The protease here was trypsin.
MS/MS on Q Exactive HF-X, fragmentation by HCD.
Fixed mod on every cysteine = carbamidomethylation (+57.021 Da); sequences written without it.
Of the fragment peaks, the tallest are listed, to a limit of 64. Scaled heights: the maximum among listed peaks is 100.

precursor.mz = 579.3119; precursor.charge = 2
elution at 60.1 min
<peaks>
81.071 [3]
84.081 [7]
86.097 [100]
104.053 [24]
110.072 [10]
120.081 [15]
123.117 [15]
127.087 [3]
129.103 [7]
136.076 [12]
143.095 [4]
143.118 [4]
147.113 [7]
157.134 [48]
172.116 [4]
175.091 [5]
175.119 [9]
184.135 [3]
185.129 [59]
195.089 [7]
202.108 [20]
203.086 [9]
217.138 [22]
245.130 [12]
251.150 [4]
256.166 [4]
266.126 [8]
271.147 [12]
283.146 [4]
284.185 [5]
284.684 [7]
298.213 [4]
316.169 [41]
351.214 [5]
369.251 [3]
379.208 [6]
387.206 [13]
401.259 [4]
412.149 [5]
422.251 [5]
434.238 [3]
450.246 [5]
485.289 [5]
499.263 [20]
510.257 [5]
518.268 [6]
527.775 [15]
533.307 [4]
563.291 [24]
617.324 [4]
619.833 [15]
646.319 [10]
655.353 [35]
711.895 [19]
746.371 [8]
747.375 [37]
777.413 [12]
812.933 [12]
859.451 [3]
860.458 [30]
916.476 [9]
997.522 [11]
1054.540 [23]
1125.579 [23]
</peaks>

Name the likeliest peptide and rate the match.
AGLGLEEALER, 99%

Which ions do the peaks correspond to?
175.119 is y1 +R | 617.324 is y5 | 746.371 is y6 +E | 859.451 is y7 +L | 916.476 is y8 +G | 86.097 is imm. L/I
Likely interfering peptide: IAMLAIAGHLTQQNTR [z=3] - 185.129 is b2 | 316.169 is b3 | 518.268 is y4 | 747.375 is y6 | 860.458 is y7 | 997.522 is y8 | 1054.540 is y9 | 1125.579 is y10